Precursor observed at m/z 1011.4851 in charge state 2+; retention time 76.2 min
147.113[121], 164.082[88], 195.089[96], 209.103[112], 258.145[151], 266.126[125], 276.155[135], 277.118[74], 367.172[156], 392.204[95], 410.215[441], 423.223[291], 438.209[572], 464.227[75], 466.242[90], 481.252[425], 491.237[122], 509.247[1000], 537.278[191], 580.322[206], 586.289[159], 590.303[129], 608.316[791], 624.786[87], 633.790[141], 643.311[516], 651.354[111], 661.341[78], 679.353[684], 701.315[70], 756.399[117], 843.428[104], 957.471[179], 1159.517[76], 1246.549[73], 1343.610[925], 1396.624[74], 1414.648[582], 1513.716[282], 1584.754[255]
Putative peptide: AATGHAVAPSSDNSIGYFEK - 99%
Chemical formula: C88H132N24O31; Theoretical neutral mass: 2020.9490 Da; Mass error: +3.3 ppm; Share of listed intensity explained: 94%; Bonds covered: 14 of 19; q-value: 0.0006; Taxon: Caenorhabditis elegans; Specificity: one end was not made by the enzyme; Residues the ladder does not order: A1-H5, S11-D12
Ions assigned: 509.247 is b6+; 1343.610 is y12+; 608.316 is b7+; 679.353 is b8+; 1414.648 is y13+; 438.209 is b5+; 643.311 is y5+; 410.215 is a5+; 481.252 is a6+; 423.223 is y3+; 1513.716 is y14+; 1584.754 is y15+; 580.322 is a7+; 957.471 is y8+; 586.289 is y4+; 367.172 is internal ATGH; 258.145 is y2-H2O+; 633.790 is b14++; 276.155 is y2+; 590.303 is b7-H2O+; 266.126 is internal GHA; 491.237 is b6-H2O+; 147.113 is y1+; 756.399 is y6+; 209.103 is internal HA; 651.354 is a8+; 843.428 is y7+; 195.089 is internal GH; 624.786 is b14-H2O++; 661.341 is b8-H2O+; 1159.517 is y10+; 277.118 is internal FE; 1396.624 is y13-H2O+; 1246.549 is y11+

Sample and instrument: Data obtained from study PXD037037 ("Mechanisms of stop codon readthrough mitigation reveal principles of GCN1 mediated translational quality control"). Species listed for the study: Caenorhabditis elegans and Homo sapiens. The enzyme used for digestion was trypsin. How were the spectra acquired? On Q Exactive HF, using HCD.